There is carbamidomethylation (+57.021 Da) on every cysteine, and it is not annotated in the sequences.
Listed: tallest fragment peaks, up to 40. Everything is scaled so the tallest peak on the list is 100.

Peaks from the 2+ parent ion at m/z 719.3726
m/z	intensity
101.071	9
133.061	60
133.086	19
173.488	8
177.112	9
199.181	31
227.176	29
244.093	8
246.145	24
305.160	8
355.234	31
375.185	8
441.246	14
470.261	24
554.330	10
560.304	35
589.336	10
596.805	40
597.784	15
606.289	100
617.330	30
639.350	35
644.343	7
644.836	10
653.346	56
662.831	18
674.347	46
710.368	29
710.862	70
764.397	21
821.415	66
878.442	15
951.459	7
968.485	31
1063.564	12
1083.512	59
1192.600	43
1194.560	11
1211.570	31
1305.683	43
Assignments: y10++ 606.289 | parent-NH3++ 710.862 | y7+ 821.415 | y1+ 133.061 | y9+ 1083.512 | b11++ 653.346 | y6+ 674.347 | b10+ 1192.600 | b11+ 1305.683 | b10++ 596.805 | y5+ 560.304 | y10+ 1211.570 | a2+ 199.181 | b3+ 355.234 | y8+ 968.485 | b5+ 617.330 | b2+ 227.176 | parent-H2O++ 710.368 | b4+ 470.261 | y2+ 246.145 | b6+ 764.397 | y11++ 662.831 | b7+ 878.442 | b9+ 1063.564 | a5+ 589.336 | b11-NH3++ 644.836 | imm Q 101.071 | QD internal 244.093 | y3+ 375.185 | b11-H2O++ 644.343 | y8-NH3+ 951.459
First choice: LLQDFFNGKELN
Assignment confidence: confident, 99%
PTMs: none; Precursor mass error: +0.5 ppm; Explained intensity: 89%; Cleavages seen: 10 of 11; Measured neutral mass: 1436.731 Da; Stretches of unproven order: G8-K9

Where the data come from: Sample from Homo sapiens. Protein digestion was performed with trypsin. The instrument was Orbitrap Fusion, and the fragmentation method was HCD.